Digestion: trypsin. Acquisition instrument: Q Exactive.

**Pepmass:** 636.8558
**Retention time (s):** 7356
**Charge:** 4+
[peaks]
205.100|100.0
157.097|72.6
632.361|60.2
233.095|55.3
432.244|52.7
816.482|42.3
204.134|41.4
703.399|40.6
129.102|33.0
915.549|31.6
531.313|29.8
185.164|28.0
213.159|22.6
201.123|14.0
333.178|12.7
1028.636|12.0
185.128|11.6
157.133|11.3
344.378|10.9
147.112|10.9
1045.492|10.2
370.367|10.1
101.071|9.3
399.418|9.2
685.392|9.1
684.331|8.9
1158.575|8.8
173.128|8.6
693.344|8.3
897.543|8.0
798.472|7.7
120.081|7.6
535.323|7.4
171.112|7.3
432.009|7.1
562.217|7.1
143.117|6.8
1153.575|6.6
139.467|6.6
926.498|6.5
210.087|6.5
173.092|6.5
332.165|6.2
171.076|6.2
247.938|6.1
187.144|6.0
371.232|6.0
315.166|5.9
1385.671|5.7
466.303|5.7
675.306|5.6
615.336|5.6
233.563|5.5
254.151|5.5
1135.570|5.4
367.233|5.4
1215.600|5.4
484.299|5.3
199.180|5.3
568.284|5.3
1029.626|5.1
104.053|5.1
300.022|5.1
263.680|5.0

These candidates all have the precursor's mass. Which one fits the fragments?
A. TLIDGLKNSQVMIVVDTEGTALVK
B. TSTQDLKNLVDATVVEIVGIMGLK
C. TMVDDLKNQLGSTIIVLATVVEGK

C. Counting the matched b and y ions gives 2 for A, 2 for B and 17 for C.

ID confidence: almost certain
Peak assignments:
m/z 101.071: imm(Q)
m/z 104.053: imm(M)
m/z 129.102: y1-H2O
m/z 143.117: LG-CO internal
m/z 147.112: y1
m/z 157.133: LA-CO internal
m/z 171.112: LG internal
m/z 173.092: AT internal
m/z 173.128: TV-CO internal
m/z 185.128: LA internal
m/z 185.164: IV-CO internal
m/z 201.123: TV internal
m/z 204.134: y2
m/z 205.100: a2
m/z 213.159: IV internal
m/z 233.095: b2
m/z 315.166: y3-H2O
m/z 332.165: b3
m/z 333.178: y3
m/z 432.244: y4
m/z 531.313: y5
m/z 562.217: b5
m/z 615.336: y6-NH3
m/z 632.361: y6
m/z 675.306: b6
m/z 685.392: y7-H2O
m/z 693.344: b13-H2O++
m/z 703.399: y7
m/z 798.472: y8-H2O
m/z 816.482: y8
m/z 897.543: y9-H2O
m/z 915.549: y9
m/z 1028.636: y10
m/z 1045.492: b9
m/z 1158.575: b10
m/z 1215.600: b11
m/z 1385.671: b13-H2O